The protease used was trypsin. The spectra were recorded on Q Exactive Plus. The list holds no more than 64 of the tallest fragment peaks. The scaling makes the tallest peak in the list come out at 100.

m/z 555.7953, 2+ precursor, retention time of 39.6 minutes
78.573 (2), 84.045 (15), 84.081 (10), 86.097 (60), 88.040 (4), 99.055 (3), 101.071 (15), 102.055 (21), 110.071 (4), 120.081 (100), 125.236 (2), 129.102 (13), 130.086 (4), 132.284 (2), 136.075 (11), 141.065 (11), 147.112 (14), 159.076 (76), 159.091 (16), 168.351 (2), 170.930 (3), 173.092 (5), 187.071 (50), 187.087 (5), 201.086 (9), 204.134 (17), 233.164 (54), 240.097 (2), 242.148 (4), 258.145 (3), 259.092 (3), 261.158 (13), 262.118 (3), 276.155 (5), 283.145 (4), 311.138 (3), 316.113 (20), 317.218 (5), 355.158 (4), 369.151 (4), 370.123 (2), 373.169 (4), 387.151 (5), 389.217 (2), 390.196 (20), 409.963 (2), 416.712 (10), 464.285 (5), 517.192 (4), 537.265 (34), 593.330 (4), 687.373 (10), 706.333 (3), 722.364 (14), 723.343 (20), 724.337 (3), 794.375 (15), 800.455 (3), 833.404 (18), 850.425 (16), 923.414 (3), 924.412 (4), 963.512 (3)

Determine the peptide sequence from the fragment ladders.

The precursor ion (m/z 555.7953, charge 2+) has a neutral mass of 1109.576 Da.

The y-ion series, read from the C-terminus, with a start of 19.018 (water plus a proton):
y1 147.112: +128.094 = K
y2 204.134: +57.022 = G
y3 317.218: +113.084 = L/I
y4 464.285: +147.067 = F
y5 593.330: +129.045 = E
y6 722.364: +129.034 = E
y7 850.425: +128.061 = Q
y8 963.512: +113.087 = L/I
Last y ion to MH+: 147.07 = F

b-ion ladder, read starting at the N-terminus, from a single proton (1.007):
b2 261.158: +260.151 = a gap consistent with F + L/I
b3 389.217: +128.059 = Q
b? 794.375: +405.158 = a gap (residues unknown)
Mass difference, last b ion to MH+ minus H2O: 298.20 = a gap (residues unknown)

FLQEEFIGK is the matched peptide, and its calculated mass is 1109.576 Da. Note that the steps do not separate L from I.

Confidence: 99%
Labelled peaks: 147.11 -> y1, 204.13 -> y2, 317.22 -> y3, 464.29 -> y4, 593.33 -> y5, 722.36 -> y6, 850.43 -> y7, 963.51 -> y8, 261.16 -> b2, 389.22 -> b3, 794.38 -> b6, 129.10 -> y1-H2O, 130.09 -> y1-NH3, 833.40 -> y7-NH3, 416.71 -> y7-H2O++, 233.16 -> a2, 242.15 -> internal LQ, 259.09 -> internal EE, 387.15 -> internal QEE, 84.05 -> immonium E-H2O, 84.08 -> immonium K-NH3, 86.10 -> immonium L/I, 101.07 -> immonium Q, 102.06 -> immonium E, 120.08 -> immonium F